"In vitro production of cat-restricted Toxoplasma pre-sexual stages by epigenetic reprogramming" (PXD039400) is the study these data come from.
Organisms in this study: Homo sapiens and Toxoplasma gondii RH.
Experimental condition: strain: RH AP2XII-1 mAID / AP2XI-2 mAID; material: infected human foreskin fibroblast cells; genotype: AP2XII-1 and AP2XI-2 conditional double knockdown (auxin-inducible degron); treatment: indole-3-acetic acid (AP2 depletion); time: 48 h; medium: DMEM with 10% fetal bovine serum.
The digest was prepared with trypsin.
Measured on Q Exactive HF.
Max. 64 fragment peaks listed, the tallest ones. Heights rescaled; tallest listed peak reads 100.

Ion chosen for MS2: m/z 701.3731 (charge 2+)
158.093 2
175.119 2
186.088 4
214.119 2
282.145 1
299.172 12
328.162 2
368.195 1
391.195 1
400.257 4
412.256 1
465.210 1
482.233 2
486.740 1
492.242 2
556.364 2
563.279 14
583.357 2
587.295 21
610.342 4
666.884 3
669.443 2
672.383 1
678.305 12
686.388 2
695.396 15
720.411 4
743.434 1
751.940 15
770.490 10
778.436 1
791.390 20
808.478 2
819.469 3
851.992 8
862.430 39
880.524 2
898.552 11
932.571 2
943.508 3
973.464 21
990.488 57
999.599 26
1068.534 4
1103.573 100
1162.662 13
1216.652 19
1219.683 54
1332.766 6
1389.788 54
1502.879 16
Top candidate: NAIIQAIDATTDR (99%)
Molecular formula: C58H100N18O22
Calculated monoisotopic mass: 1400.7260 Da
Intensity explained: 50%
Bonds covered: 10 of 12
Order taken from the database: N1-A2, T11-D12
Peak labels:
| m/z | ion |
|---|---|
| 158.093 | a2 |
| 175.119 | y1 |
| 186.088 | b2 |
| 282.145 | b3-NH3 |
| 299.172 | b3 |
| 391.195 | y3 |
| 412.256 | b4 |
| 486.740 | y9-H2O²⁺ |
| 492.242 | y4 |
| 563.279 | y5 |
| 678.305 | y6 |
| 791.390 | y7 |
| 862.430 | y8 |
| 973.464 | y9-NH3 |
| 990.488 | y9 |
| 1103.573 | y10 |
| 1216.652 | y11 |
Probably co-isolated: VNNASLIGLGYTQTLRPGVK, charge 3, m/z 701.07; its peaks: b2 214.119, b3 328.162, y4 400.257, y6 669.443, y7 770.490, y8 898.552, y9 999.599, y10 1162.662, y11 1219.683, y12 1332.766, y13 1389.788, y14 1502.879